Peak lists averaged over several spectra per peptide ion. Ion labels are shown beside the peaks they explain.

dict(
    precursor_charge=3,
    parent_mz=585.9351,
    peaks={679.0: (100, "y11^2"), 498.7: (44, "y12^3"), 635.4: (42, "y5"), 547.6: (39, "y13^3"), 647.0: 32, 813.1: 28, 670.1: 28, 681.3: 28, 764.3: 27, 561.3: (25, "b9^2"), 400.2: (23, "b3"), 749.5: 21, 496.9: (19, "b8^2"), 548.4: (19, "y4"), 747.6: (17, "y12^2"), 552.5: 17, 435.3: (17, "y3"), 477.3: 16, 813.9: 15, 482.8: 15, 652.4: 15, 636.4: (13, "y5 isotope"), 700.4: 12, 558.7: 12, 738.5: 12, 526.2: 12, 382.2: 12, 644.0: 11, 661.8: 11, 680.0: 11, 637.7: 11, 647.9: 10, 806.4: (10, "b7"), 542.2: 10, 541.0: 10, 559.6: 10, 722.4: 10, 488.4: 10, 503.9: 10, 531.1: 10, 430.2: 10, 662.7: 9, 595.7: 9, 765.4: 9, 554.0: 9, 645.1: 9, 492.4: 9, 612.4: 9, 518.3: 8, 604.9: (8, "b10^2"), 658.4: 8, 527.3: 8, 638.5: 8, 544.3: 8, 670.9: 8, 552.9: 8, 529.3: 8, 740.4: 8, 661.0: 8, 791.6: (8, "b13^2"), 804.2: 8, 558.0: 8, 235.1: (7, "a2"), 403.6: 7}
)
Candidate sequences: {"DFHPDHGWESLLM[Oxidation]R": "99%"}
Mods: oxidation on M13; Elemental formula: C78H110N22O23S; Intensity explained: 40%; Protein match: Isocitrate dehydrogenase kinase/phosphatase (aceK, P11071)

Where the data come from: The sample was prepared from Escherichia coli. The technique used to fragment the peptides was CID. Fragment tolerance: 0.5 m/z.